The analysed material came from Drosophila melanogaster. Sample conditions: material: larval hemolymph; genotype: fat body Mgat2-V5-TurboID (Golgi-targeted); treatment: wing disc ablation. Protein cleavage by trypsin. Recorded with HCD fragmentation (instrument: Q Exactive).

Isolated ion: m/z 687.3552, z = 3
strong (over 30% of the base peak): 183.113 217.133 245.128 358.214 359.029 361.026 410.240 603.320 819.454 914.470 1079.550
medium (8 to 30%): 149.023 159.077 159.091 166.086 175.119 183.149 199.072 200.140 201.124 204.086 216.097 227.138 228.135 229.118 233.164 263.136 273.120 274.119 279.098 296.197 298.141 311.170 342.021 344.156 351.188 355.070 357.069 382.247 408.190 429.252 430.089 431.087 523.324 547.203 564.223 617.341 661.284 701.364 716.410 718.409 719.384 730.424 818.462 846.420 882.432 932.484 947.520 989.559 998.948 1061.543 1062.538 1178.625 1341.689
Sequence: KNFVQIDSFVYPFIAGTN
Estimated probability: 90%
Competing matches: nothing close
Modified residues: none | Calculated mass: 2059.0415 Da | Precursor mass error: +1.1 ppm | Share of listed intensity explained: 28% | Bond coverage: 6 of 17 | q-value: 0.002 | Protein match: Larval serum protein 1 gamma chain (Lsp1gamma, P11997) | Location: 602-619 | Taxon: Drosophila melanogaster | Precursor neutral mass: 2059.044 Da | Termini: one end was not made by the enzyme
Identified fragments: y2-H2O+ (216.097) | y3-H2O+ (273.120) | y4-H2O+ (344.156) | int PFI (358.214) | int YPF (408.190) | int PFIA (429.252) | b5+ (617.341) | y7-H2O+ (701.364) | y7+ (719.384) | b6+ (730.424) | y8+ (882.432) | b8-H2O+ (914.470) | b8+ (932.484) | b9-H2O+ (1061.543) | b9-NH3+ (1062.538) | b9+ (1079.550) | b10+ (1178.625) | b11+ (1341.689)